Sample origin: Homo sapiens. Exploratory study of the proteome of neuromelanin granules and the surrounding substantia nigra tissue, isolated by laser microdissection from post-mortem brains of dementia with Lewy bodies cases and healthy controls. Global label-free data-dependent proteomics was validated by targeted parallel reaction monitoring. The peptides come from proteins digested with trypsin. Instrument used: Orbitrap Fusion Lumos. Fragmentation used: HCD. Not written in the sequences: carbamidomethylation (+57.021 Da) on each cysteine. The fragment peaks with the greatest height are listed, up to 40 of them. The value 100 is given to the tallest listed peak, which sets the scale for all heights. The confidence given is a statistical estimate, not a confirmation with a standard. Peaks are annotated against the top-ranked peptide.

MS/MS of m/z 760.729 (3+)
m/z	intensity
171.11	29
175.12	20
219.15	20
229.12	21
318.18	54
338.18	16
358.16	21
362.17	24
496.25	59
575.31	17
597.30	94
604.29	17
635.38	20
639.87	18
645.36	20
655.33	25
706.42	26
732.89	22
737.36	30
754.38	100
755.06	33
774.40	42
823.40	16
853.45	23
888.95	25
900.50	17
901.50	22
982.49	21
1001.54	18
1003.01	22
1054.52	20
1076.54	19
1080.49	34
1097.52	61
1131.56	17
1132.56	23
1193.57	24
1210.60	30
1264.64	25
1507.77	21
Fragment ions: y1+ = 175.12; y2+ = 338.18; y5+ = 635.38; y6+ = 706.42; precursor-NH3+++ = 755.06; b15++ = 823.40; y16++ = 888.95; y8+ = 900.50; y9+ = 1001.54; y18++ = 1003.01; y19++ = 1076.54; b10+ = 1132.56
Putative peptide: KFDLGQ[+0.9840]DVIDFTGHALALYR
Conf.: possible
Neutral mass: 2279.165 Da